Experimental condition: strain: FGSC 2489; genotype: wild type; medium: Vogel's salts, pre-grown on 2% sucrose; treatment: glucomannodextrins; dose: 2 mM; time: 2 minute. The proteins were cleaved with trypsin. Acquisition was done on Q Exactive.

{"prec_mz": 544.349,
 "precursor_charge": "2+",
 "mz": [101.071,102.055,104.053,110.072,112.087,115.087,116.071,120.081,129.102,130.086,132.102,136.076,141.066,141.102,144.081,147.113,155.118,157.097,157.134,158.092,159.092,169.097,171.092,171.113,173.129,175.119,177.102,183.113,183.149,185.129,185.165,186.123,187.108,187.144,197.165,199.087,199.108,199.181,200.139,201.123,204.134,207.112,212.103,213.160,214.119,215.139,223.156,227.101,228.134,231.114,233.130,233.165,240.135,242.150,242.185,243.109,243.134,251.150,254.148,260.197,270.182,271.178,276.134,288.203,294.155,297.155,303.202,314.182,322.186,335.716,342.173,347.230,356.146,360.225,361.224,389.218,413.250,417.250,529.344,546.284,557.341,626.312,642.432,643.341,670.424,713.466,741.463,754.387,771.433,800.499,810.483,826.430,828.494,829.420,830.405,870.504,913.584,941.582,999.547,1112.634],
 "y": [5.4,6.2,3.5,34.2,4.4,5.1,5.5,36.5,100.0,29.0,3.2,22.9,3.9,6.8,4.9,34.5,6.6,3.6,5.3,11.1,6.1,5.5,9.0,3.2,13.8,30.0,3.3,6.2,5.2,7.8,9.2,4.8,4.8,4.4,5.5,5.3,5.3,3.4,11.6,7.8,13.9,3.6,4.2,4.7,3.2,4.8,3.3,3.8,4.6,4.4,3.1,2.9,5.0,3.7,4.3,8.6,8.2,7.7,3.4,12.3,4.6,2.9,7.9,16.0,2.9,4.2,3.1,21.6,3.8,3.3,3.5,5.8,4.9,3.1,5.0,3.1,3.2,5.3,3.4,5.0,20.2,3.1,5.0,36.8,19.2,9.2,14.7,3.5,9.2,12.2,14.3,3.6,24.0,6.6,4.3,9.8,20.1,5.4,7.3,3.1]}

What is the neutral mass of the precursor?
Taking the proton mass 1.00728 off the m/z and then multiplying by 2 gives 1086.683 Da.

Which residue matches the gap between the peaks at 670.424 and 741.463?
That is a gap of 71.039, so it matches alanine (A) (residue mass 71.037).

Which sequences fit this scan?
RISSLLASLK - 0.90

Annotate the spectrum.
m/z 112.09: immonium R-NH3
m/z 129.10: y1-H2O
m/z 130.09: y1-NH3
m/z 147.11: y1
m/z 242.19: y2-H2O
m/z 260.20: y2
m/z 335.72: b6++
m/z 347.23: y3
m/z 529.34: a5
m/z 557.34: b5
m/z 642.43: a6
m/z 670.42: b6
m/z 713.47: a7
m/z 741.46: b7
m/z 800.50: a8
m/z 810.48: b8-H2O
m/z 828.49: b8
m/z 913.58: a9
m/z 941.58: b9

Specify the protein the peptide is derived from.
Hsp90 chaperone protein kinase-targeting subunit (NCU00472, Q7RXX3), residues 65 to 74.

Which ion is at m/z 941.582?
The annotation at m/z 941.582 is b9, which stands for the first 9 residues (RISSLLASL), charge 1+.

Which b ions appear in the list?
b5, b6, b7, b8 and b9.

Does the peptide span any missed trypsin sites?
1 altogether: after R1.